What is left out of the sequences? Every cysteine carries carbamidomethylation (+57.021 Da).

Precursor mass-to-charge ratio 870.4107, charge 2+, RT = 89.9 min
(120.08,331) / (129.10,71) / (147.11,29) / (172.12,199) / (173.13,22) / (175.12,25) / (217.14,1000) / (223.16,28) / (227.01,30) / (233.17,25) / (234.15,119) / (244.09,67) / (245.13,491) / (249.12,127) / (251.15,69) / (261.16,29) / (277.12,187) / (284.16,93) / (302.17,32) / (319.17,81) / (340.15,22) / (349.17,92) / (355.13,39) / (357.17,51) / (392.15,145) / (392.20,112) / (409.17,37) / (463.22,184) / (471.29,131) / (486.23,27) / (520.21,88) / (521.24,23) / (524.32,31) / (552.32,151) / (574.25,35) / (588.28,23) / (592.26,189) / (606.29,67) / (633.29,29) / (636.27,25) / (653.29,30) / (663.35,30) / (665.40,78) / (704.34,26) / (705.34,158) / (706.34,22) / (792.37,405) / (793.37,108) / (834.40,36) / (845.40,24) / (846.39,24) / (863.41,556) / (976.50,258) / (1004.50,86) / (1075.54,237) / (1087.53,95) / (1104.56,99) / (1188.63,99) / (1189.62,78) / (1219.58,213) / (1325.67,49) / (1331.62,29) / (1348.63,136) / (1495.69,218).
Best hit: MIFEDQLASLENDSK (99%)
Calculated monoisotopic mass: 1738.8084 Da
Matched intensity: 73%
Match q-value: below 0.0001
Protein: Multifunctional fusion protein (cysC, A1BAB6)
Residues: 58-72
Precursor neutral mass: 1738.807 Da
Assigned peaks: 147.11 is y1, 234.15 is y2, 349.17 is y3, 463.22 is y4, 592.26 is y5, 705.34 is y6, 792.37 is y7, 863.41 is y8, 976.50 is y9, 1104.56 is y10, 1219.58 is y11, 1348.63 is y12, 1495.69 is y13, 245.13 is b2, 392.20 is b3, 521.24 is b4, 636.27 is b5, 129.10 is y1-H2O, 574.25 is y5-H2O, 845.40 is y8-H2O, 846.39 is y8-NH3, 1087.53 is y10-NH3, 217.14 is a2, 233.17 is internal IF-CO, 244.09 is internal DQ, 249.12 is internal FE-CO, 261.16 is internal IF, 277.12 is internal FE, 357.17 is internal DQL, 392.15 is internal FED, 520.21 is internal FEDQ, 120.08 is imm. F
Likely co-fragmented peptide: STLLHIAGLLDTADSGR, charge 2, m/z 870.47; its peaks: 175.12 is y1, 302.17 is b3, 319.17 is y3, 552.32 is b5, 606.29 is y6, 665.40 is b6, 834.40 is y8, 1004.50 is y10, 1075.54 is y11, 1188.63 is y12

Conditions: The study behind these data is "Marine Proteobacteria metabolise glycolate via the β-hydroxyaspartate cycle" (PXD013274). The sample material stems from Paracoccus denitrificans PD1222. Recorded for this sample: strain: PD1222; material: cells; time: mid-exponential phase; extract: SDS lysate, tryptic peptides (SP3). The digest was prepared with trypsin. Analysis was carried out on Q Exactive.